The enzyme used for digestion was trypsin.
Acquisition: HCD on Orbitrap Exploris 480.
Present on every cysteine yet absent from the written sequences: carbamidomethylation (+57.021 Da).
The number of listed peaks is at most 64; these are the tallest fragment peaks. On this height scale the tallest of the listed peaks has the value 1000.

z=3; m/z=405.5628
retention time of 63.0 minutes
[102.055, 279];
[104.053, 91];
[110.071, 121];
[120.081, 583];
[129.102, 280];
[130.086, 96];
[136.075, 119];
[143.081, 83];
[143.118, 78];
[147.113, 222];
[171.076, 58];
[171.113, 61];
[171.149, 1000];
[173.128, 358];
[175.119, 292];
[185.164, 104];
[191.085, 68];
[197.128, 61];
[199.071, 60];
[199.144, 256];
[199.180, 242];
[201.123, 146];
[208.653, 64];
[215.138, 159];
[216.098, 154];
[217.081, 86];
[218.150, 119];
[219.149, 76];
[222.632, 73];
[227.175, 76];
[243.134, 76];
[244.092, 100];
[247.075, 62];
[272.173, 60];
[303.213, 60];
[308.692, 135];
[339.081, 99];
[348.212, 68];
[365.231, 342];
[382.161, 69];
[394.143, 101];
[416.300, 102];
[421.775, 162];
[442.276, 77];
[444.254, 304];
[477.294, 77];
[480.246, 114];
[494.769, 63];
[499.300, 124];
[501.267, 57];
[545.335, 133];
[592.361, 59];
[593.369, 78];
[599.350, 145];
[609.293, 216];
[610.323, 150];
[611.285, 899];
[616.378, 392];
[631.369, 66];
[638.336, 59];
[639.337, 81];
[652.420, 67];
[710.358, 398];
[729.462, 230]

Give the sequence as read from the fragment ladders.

The precursor at m/z 405.5628, charge 3+, has a neutral mass of 1213.667 Da.

y series, read from the C-terminus, starting from water plus a proton (19.018):
y1 175.119: +156.101 = R
y2 303.213: +128.094 = K
y3 416.300: +113.087 = L/I
y4 545.335: +129.035 = E
y5 616.378: +71.043 = A
y6 729.462: +113.084 = L/I
Last y -> MH+ (whole peptide): 485.21 = a gap (residues unknown)

So far the sequence reads [485.21 Da]LAELKR, with masses in place of the unread parts. L stands for leucine or isoleucine, which have the same mass.

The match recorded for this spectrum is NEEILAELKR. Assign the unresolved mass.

NEEI accounts for the 485.21 gap (calc. 485.212).
Calculated mass 1213.667 Da; observed 1213.667 Da.

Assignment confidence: very strong, 99%
Assignments:
102.055  imm(E)
175.119  y1
208.653  y3^2
216.098  a2
244.092  b2
303.213  y2
308.692  y5^2
365.231  y6^2
416.300  y3
421.775  y7^2
477.294  y8-H2O^2
545.335  y4
599.350  y5-NH3
616.378  y5
729.462  y6